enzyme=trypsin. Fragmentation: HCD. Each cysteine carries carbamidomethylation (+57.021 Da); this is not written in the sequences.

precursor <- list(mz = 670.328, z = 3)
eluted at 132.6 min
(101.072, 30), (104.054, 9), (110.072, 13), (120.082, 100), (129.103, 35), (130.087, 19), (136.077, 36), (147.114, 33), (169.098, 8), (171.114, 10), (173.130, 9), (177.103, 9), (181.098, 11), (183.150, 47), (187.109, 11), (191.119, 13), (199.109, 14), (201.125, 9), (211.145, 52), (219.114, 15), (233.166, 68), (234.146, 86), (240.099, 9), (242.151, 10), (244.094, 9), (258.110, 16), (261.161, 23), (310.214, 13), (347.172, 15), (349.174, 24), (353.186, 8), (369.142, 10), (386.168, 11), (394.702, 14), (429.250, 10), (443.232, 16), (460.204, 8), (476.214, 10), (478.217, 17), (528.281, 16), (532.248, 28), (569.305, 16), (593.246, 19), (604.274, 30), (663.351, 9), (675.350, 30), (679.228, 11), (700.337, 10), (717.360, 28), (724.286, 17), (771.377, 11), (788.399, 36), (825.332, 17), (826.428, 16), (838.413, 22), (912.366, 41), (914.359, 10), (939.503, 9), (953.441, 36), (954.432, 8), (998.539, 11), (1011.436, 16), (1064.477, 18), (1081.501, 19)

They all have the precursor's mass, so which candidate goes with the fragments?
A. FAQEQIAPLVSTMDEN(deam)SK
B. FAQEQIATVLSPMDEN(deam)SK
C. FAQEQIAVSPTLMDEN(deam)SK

(A)
b and y ions matched to peaks: 16 for A, 12 for B and 12 for C.

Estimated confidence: 99%
Interpreted peaks:
- immonium F, 120.08
- y_2+, 234.15
- internal PL, 211.15
- internal PL-CO, 183.15
- y_8+, 912.37
- b_7+, 788.40
- y_1-H2O+, 129.10
- y_1+, 147.11
- b_5+, 604.27
- immonium Q, 101.07
- b_6+, 717.36
- y_3+, 349.17
- y_5+, 593.25
- y_1-NH3+, 130.09
- y_6+, 724.29
- y_4+, 478.22
- y_7+, 825.33
- internal QE, 258.11
- y_9+, 1011.44
- b_3+, 347.17
- b_2+, 219.11
- a_2+, 191.12
- internal PLV, 310.21
- b_9+, 998.54
- internal VS, 187.11
- internal QEQ, 386.17
- b_7-NH3+, 771.38
- internal QI, 242.15
- b_4+, 476.21
- b_6-NH3+, 700.34
- immonium M, 104.05
- internal QE-H2O, 240.10
- y_4-H2O+, 460.20
- internal AP, 169.10